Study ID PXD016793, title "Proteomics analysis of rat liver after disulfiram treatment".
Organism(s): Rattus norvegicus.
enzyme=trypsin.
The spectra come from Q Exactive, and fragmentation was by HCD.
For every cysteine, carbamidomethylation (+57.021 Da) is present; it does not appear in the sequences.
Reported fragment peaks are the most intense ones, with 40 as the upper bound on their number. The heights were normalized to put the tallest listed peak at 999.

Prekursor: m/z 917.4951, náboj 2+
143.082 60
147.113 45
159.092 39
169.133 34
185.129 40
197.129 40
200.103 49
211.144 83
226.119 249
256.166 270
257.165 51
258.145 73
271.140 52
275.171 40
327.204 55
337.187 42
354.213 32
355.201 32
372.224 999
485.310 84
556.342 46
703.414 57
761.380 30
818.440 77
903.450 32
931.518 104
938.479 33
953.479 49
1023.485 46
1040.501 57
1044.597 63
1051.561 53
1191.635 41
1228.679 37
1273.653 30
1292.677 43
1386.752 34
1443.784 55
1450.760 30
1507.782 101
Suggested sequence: AALAGGTTM[Oxidation]IIDFAIPQK - confident
Calculated monoisotopic mass: 1832.9706 Da | Precursor mass error: +2.7 ppm | Backbone bonds with an ion: 13 of 17 | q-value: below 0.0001 | From protein: Dihydropyrimidinase (Dpys, Q63150) | Location: 89-106 | Protein's organism: Rattus norvegicus | Observed mass: 1832.976 Da | Order taken from the database: G6-T8, M9-I10
Assigned peaks:
143.082  b(2)
147.113  y(1)
185.129  internal AL
211.144  internal IP
226.119  internal PQ
256.166  b(3)
258.145  y(2)-NH3
275.171  y(2)
327.204  b(4)
354.213  y(3)-H2O
355.201  y(3)-NH3
372.224  y(3)
485.310  y(4)
556.342  y(5)
703.414  y(6)
818.440  y(7)
931.518  y(8)
1191.635  y(10)
1443.784  y(14)-CH4SO
1450.760  y(13)
1507.782  y(14)